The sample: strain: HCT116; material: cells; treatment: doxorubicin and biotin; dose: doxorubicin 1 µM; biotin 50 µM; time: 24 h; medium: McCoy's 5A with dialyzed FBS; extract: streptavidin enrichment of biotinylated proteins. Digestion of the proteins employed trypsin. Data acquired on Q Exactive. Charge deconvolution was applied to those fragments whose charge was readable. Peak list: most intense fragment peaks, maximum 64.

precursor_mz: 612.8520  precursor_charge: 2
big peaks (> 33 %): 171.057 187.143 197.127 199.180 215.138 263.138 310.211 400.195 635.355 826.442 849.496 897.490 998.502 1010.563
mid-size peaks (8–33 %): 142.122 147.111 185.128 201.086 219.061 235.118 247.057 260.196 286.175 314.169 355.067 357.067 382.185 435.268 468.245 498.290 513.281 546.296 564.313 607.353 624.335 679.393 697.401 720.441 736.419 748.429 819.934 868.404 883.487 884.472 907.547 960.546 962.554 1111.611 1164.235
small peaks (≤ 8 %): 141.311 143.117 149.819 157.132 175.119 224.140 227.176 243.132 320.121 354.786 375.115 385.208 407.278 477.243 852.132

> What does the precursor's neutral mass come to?
Multiplying (m/z − 1.00728) by 2 gives a neutral mass of 1223.689 Da.

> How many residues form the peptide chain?
A total of 11 residues.

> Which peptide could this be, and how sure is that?
ITLAEALLHPF
Reliability: very high
Also possible: -

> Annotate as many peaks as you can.
a2 = 187.14, b2 = 215.14, y7 = 826.44, y2 = 263.14, y3 = 400.20, b2-H2O = 197.13, y9 = 1010.56, b3-H2O = 310.21, internal-LL-CO = 199.18, y6 = 697.40, y10 = 1111.61, internal-LAE = 314.17, y3-H2O = 382.19, b9 = 962.55, internal-AE = 201.09, internal-HP = 235.12, y4 = 513.28, internal-LA = 185.13, internal-ALLH = 435.27, internal-TLA = 286.18, internal-LAEA = 385.21, internal-LA-CO = 157.13, internal-LL = 227.18

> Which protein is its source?
Dual specificity protein kinase CLK3 (CLK3, P49761), residues 461 to 471.

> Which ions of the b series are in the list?
b2 and b9.

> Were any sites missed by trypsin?
Zero.